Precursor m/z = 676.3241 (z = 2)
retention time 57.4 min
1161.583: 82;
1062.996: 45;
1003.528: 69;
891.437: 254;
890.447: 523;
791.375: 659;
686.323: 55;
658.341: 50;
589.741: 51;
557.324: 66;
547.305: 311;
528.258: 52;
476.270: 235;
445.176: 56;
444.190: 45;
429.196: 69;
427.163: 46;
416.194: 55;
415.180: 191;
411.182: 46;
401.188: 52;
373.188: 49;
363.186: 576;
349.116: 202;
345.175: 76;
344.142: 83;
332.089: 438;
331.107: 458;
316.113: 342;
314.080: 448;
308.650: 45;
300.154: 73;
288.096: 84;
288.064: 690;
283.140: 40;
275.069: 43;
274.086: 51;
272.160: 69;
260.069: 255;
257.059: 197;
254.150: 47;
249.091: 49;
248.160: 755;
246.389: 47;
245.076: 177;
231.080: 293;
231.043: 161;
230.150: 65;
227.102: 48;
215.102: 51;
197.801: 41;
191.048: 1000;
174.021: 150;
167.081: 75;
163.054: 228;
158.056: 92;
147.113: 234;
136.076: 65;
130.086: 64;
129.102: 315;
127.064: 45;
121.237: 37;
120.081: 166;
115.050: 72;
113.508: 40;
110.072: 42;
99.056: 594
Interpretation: [+43.0058]-M[+15.9949]TGLVDEAIDTK (99%)
PTMs: carbamylation on the N-terminus and oxidation on M1
Calculated mass: 1350.6337 Da
Error: -0.0 ppm
Taxon: Homo sapiens
Stretches of unproven order: T2-G3, D6-E7
Assigned peaks: y(1) +K = 147.113 | y(2) +T = 248.160 | y(3) +D = 363.186 | y(4) +I = 476.270 | y(5) +A = 547.305 | y(7) +DE = 791.375 | y(8) +V = 890.447 | y(9) +L = 1003.528 | b(1) +[+43.0058]-M[+15.9949] = 191.048 | b(3) +TG = 349.116 | y(1)-18 = 129.102 | y(1)-17 = 130.086 | y(2)-18 = 230.150 | y(3)-18 = 345.175 | y(6)-18 = 658.341 | b(2)-18 = 274.086 | b(3)-18 = 331.107 | b(4)-18 = 444.190 | a(1) = 163.054 | int. VD = 215.102 | int. DE = 245.076 | int. TGL-18 = 254.150 | int. TGL = 272.160 | int. AID = 300.154 | int. DEA = 316.113 | int. VDE = 344.142 | int. VDEA = 415.180 | int. DEAI = 429.196

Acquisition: The sample was obtained from Homo sapiens. Experimental condition: material: lung tissue; clinical group: lung squamous cell carcinoma tumor; method: label-free LC-MS/MS, Q Exactive, basic reversed-phase fractionation; fraction: bRPLC fraction 06. Protein cleavage by trypsin. Fragmentation technique: HCD.